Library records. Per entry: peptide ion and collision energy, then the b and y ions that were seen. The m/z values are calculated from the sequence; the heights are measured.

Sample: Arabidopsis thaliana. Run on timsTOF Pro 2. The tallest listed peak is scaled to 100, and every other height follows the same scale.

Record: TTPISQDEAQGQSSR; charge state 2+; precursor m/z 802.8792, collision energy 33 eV
> 349.183   100.0 y3
> 500.271   50.7 b5
> 534.263   63.5 y5
> 662.322   43.2 y6
> 733.359   45.9 y7
> 977.428   31.1 y9
> 1105.487   41.2 y10
> 1192.519   48.7 y11

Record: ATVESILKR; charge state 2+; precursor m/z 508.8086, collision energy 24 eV
> 416.298   100.0 y3
> 529.382   74.8 y4
> 616.414   59.1 y5
> 745.457   66.9 y6
> 844.525   69.6 y7
> 945.573   48.7 y8

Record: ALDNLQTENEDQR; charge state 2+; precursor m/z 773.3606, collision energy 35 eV
> 414.198   33.6 b4
> 527.282   73.3 b5
> 547.247   78.6 y4
> 655.341   59.5 b6
> 661.290   58.8 y5
> 790.333   100.0 y6
> 891.380   87.8 y7
> 1019.439   34.4 y8
> 1132.523   50.4 y9